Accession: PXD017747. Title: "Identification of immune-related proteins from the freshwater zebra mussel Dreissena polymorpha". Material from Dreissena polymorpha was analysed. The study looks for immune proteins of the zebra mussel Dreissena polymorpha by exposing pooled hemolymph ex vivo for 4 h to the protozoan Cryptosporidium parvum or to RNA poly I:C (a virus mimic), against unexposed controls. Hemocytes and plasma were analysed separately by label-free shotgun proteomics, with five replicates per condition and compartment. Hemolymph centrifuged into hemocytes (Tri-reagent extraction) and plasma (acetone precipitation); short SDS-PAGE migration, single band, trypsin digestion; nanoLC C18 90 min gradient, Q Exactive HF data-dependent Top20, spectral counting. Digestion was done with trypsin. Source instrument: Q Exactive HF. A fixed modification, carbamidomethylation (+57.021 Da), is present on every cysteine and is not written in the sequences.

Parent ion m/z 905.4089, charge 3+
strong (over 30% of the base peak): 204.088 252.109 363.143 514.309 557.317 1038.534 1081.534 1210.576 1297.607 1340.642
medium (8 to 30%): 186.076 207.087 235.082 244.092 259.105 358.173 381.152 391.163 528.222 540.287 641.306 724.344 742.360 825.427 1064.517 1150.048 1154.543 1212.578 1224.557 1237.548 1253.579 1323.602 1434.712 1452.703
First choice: HNEFLTFTCSHSGDTFFEPNK[+43.0058]R
Estimated confidence: tentative
Matched peaks:
557.317 → y4
1081.534 → y8
1253.579 → y10 +GD
1340.642 → y11 +S
252.109 → b2 +HN
381.152 → b3 +E
528.222 → b4 +F
641.306 → b5 +L
742.360 → b6 +T
1237.548 → b10
540.287 → y4-NH3
1064.517 → y8-NH3
1323.602 → y11-NH3
235.082 → b2-NH3
363.143 → b3-H2O
724.344 → b6-H2O
244.092 → int NE
391.163 → int NEF